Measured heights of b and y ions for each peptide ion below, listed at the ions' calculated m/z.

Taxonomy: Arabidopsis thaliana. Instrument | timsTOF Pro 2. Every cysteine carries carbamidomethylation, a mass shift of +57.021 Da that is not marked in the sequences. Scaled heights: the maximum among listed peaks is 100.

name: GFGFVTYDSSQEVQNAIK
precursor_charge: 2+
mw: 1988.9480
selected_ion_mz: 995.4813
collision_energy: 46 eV
ms2:
  205.0972: 81  # b2+
  260.1969: 51  # y2+
  262.1186: 100  # b3+
  331.2340: 74  # y3+
  409.1870: 94  # b4+
  445.2769: 76  # y4+
  508.2554: 63  # b5+
  573.3355: 77  # y5+
  609.3031: 50  # b6+
  672.4039: 55  # y6+
  772.3665: 80  # b7+
  801.4465: 25  # y7+
  929.5051: 97  # y8+
  1016.5371: 56  # y9+
  1103.5691: 72  # y10+
  1218.5961: 45  # y11+
  1381.6594: 51  # y12+
  1417.6271: 62  # b13+
  1482.7070: 51  # y13+
  1581.7755: 47  # y14+

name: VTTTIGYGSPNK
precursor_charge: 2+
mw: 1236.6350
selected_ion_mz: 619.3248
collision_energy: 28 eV
ms2:
  445.2405: 41  # y4+
  502.2620: 92  # y5+
  516.3028: 52  # b5+
  665.3253: 88  # y6+
  722.3468: 100  # y7+
  736.3876: 81  # b7+
  793.4091: 37  # b8+
  835.4308: 63  # y8+
  936.4785: 64  # y9+
  977.4938: 35  # b10+
  1037.5262: 34  # y10+
  1138.5739: 43  # y11+

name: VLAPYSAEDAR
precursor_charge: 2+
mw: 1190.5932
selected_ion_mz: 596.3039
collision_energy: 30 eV
ms2:
  490.2256: 100  # y4+
  544.3130: 47  # b5+
  561.2627: 91  # y5+
  648.2947: 89  # y6+
  811.3581: 56  # y7+
  908.4108: 88  # y8+
  979.4479: 57  # y9+
  1092.5320: 46  # y10+

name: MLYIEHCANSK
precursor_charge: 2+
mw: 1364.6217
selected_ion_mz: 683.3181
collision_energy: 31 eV
ms2:
  408.1952: 48  # b3+
  521.2792: 65  # b4+
  579.2555: 46  # y5+
  716.3145: 78  # y6+
  787.3807: 58  # b6+
  845.3571: 100  # y7+
  958.4411: 80  # y8+
  1121.5044: 65  # y9+
  1219.5234: 13  # b10+
  1234.5885: 26  # y10+

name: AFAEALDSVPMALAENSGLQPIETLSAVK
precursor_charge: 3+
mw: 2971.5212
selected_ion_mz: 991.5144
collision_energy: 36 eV
ms2:
  419.1925: 26  # b4+
  543.3137: 52  # y10++
  603.3137: 100  # b6+
  718.3406: 44  # b7+
  805.3727: 45  # b8+
  904.4411: 47  # b9+
  957.5615: 48  # y9+
  1035.0510: 58  # y20++
  1128.1012: 41  # y22++
  1255.7256: 55  # y12+

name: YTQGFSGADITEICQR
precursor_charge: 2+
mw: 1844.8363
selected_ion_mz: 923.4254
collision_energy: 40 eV
ms2:
  450.1983: 47  # b4+
  463.2082: 100  # y3+
  576.2922: 59  # y4+
  597.2667: 63  # b5+
  684.2988: 52  # b6+
  705.3348: 73  # y5+
  741.3203: 63  # b7+
  806.3825: 29  # y6+
  812.3574: 62  # b8+
  919.4666: 91  # y7+
  927.3843: 7  # b9+
  1034.4935: 36  # y8+
  1040.4684: 29  # b10+
  1105.5306: 30  # y9+
  1162.5521: 44  # y10+
  1249.5841: 46  # y11+
  1396.6526: 35  # y12+